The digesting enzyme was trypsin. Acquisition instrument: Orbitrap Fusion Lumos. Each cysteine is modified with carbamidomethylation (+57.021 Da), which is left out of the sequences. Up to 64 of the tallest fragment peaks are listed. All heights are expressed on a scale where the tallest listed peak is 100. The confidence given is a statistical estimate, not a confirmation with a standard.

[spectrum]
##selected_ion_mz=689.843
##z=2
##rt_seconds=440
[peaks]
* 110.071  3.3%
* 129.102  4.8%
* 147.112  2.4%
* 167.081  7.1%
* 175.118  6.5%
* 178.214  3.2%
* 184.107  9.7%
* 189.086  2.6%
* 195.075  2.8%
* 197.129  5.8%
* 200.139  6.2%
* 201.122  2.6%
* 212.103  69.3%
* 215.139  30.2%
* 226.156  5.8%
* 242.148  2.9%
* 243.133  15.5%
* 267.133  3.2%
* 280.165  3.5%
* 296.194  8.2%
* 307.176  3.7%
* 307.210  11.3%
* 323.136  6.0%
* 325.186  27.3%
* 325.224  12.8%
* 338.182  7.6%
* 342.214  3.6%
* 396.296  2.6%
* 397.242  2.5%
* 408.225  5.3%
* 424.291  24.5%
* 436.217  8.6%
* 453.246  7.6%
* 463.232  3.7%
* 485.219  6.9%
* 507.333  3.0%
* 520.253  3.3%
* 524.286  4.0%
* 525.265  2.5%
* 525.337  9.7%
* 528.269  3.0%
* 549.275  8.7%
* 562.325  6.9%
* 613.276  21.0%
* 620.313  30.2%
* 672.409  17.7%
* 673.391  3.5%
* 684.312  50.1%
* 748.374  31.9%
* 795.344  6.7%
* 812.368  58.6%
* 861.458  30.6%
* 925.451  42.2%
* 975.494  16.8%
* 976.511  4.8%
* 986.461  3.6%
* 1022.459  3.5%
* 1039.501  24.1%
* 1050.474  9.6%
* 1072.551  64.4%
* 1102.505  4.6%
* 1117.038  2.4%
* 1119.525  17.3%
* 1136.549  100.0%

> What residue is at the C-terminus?
Arginine, R.

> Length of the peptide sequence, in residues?
It contains 11 residues.

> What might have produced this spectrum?
LEPNLQAQM(+15.99)YR (0.99)

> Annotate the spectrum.
175.118 y1
184.107 int(PN-CO)
212.103 int(PN)
215.139 a2
242.148 int(LQ)
243.133 b2
325.186 int(PNL)
338.182 y2
436.217 b4-H2O
453.246 int(PNLQ)
463.232 y7++
485.219 y3
520.253 y8++
549.275 y4-CH4SO
613.276 y4
620.313 y5-CH4SO
684.312 y5
748.374 y6-CH4SO
795.344 y6-NH3
812.368 y6
861.458 y7-CH4SO
925.451 y7
975.494 y8-CH4SO
1022.459 y8-NH3
1039.501 y8
1072.551 y9-CH4SO
1119.525 y9-NH3
1136.549 y9